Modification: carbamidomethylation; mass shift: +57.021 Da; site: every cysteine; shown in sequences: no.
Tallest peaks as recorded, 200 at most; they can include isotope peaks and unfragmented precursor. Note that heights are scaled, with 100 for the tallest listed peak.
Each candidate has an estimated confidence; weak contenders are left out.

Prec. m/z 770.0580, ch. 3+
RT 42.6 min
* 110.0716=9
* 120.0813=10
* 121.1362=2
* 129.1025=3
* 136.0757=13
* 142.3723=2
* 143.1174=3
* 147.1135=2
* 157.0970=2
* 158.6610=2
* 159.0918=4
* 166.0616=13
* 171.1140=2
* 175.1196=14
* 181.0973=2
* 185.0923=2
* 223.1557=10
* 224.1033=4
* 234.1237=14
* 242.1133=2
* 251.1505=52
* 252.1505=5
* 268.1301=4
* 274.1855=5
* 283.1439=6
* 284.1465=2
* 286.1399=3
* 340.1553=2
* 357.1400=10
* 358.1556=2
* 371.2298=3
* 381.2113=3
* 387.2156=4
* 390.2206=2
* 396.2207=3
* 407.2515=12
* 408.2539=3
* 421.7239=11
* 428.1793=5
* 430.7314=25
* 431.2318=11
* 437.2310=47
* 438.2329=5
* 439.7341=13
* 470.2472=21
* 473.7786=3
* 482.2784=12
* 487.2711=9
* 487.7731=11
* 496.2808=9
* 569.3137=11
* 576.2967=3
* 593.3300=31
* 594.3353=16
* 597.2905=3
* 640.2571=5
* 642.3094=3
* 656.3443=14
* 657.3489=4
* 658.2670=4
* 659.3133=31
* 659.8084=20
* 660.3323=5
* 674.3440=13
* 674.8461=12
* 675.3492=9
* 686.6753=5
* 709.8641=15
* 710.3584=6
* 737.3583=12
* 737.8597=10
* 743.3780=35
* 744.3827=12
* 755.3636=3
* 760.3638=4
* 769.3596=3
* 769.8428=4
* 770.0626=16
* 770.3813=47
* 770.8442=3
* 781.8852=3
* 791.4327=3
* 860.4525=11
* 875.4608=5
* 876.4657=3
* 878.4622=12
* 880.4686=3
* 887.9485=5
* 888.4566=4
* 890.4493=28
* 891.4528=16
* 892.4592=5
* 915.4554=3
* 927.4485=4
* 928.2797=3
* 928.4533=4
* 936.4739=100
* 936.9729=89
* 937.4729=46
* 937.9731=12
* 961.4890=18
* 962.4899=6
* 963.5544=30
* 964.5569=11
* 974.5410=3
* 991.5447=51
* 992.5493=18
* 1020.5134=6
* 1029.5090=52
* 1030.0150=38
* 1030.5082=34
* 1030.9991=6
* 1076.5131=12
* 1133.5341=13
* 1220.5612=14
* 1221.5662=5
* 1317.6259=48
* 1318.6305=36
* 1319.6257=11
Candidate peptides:
1) RLHWPTSLPSGDAFSSVGTHR, near certain
Modified residues: none
Chemical formula: C102H154N32O30
Mass error: +0.6 ppm
Bonds covered: 15 of 20
From protein: Ceramide transfer protein (CERT1, Q9Y5P4)
Residues: 346-366
Organism: Homo sapiens
Observed mass: 2307.152 Da
Annotation:
| m/z | ion |
|---|---|
| 110.07 | immonium H |
| 120.08 | immonium F |
| 129.10 | int(VG-CO) |
| 157.10 | int(VG) |
| 159.09 | immonium W |
| 175.12 | y1 |
| 185.09 | int(PS) |
| 223.16 | int(LH-CO) |
| 224.10 | int(PSG-H2O) |
| 242.11 | int(PSG) |
| 251.15 | int(LH) |
| 268.13 | int(PTS-H2O) |
| 286.14 | int(PTS) |
| 357.14 | int(PSGD) |
| 387.22 | b6-H2O^2 |
| 390.22 | b3-NH3 |
| 396.22 | b6^2 |
| 407.25 | b3 |
| 408.25 | b3+i |
| 428.18 | int(PSGDA) |
| 430.73 | b7-H2O^2 |
| 431.23 | b7-H2O^2+i |
| 437.23 | int(LHW) |
| 438.23 | int(LHW)+i |
| 439.73 | b7^2 |
| 470.25 | y4 |
| 487.27 | b8-H2O^2 |
| 487.77 | b8-H2O^2+i |
| 496.28 | b8^2 |
| 569.31 | y5 |
| 576.30 | b4-NH3 |
| 593.33 | b4 |
| 594.34 | b4+i |
| 656.34 | y6 |
| 657.35 | y6+i |
| 659.31 | y13^2 |
| 674.34 | b12^2 |
| 674.85 | b12^2+i |
| 675.35 | b12^2+2i |
| 709.86 | b13^2 |
| 743.38 | y7 |
| 744.38 | y7+i |
| 770.06 | parent^3 |
| 791.43 | b6 |
| 860.45 | b7-H2O |
| 878.46 | b7 |
| 890.45 | y8 |
| 891.45 | y8+i |
| 892.46 | y8+2i |
| 961.49 | y9 |
| 962.49 | y9+i |
| 963.55 | a8 |
| 964.56 | a8+i |
| 991.54 | b8 |
| 992.55 | b8+i |
| 1076.51 | y10 |
| 1133.53 | y11 |
| 1220.56 | y12 |
| 1221.57 | y12+i |
| 1317.63 | y13 |
| 1318.63 | y13+i |
| 1319.63 | y13+2i |

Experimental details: The sample was taken from Homo sapiens. Fragmentation mode: HCD.